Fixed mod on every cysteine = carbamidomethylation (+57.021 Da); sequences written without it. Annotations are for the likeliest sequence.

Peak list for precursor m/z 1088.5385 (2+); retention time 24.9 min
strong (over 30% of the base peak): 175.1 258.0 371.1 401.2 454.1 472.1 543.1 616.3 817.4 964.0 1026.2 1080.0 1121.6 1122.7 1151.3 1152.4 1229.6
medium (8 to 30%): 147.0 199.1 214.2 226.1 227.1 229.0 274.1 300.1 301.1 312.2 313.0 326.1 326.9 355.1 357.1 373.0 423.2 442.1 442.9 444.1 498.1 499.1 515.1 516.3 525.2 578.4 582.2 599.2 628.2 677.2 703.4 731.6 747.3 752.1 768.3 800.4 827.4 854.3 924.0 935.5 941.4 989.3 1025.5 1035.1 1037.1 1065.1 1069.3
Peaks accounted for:
mz,ion
175.1,y1 +R
274.1,y2 +V
1151.3,y11
817.4,y17 2+
924.0,y20 2+ +AAA
199.1,b2 +TP
401.2,b4 +MA
472.1,b5 +A
543.1,b6 +A
768.3,b9 +GPA
1025.5,b12 +SGI
312.2,b3-H2O
454.1,b5-H2O
525.2,b6-H2O
582.2,b7-H2O
373.0,a4
444.1,a5
515.1,a6
827.4,a10
1152.4,y11 M+1
Candidates:
* TPMAAAGPASGIPSGSSSFVEVR [0.90]
Modifications: none; Formula: C93H150N26O32S; Calculated mass: 2175.0630 Da; Intensity explained: 37%; Bonds covered: 9 of 22; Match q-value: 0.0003; From protein: Shattered (shtd, Q9VXV3); Protein positions: 571-593; Organism: Drosophila melanogaster; Order not fixed by the main ion series: T1-P2, G7-A9, S10-I12, P13-E21

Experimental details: Species in the dataset: Drosophila melanogaster and Homo sapiens. Nuclear extracts, anti-FLAG agarose immunoprecipitation, S-Trap digestion with trypsin; nanoLC-MS/MS on C18 PepMap column, Orbitrap Fusion, positive mode top-speed DDA with ion-trap CID MS/MS, label free. Digest: trypsin. The mass spectrometer was Orbitrap Fusion. The fragment scans are low resolution (about ±0.5 m/z).